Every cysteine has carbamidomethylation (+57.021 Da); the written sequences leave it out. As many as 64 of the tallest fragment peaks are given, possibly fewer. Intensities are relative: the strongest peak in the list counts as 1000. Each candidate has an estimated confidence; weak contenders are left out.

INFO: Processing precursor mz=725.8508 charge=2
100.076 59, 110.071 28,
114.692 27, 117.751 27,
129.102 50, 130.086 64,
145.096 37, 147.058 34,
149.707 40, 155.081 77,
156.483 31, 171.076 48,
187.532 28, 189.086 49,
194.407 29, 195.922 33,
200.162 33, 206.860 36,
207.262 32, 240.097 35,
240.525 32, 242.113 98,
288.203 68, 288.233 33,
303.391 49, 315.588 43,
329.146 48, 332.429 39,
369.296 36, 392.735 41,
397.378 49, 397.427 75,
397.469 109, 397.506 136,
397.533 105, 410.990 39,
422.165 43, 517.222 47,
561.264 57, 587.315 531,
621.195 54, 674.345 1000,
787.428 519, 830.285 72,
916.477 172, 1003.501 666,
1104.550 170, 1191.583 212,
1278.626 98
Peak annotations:
| m/z | ion |
|---|---|
| 145.096 | a2 |
| 155.081 | b2-H2O |
| 171.076 | TS-H2O internal |
| 189.086 | TS internal |
| 242.113 | b3-H2O |
| 288.203 | y2 |
| 329.146 | b4-H2O |
| 517.222 | b6-H2O |
| 587.315 | y5 |
| 674.345 | y6 |
| 787.428 | y7 |
| 916.477 | y8 |
| 1003.501 | y9 |
| 1104.550 | y10 |
| 1191.583 | y11 |
| 1278.626 | y12 |
Putative peptide: ATSSTSEISPSDRI, probability 99%
Mods: none | Formula: C58H99N17O26 | Precursor error: -5.3 ppm | Bonds covered: 9 of 13 | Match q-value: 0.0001 | Protein: Putative ankyrin repeat domain (A0A3Q0KLM3) | Measured neutral mass: 1449.687 Da

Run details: The specimen is from Schistosoma mansoni. Digestion of the proteins employed trypsin. Instrument = Q Exactive HF.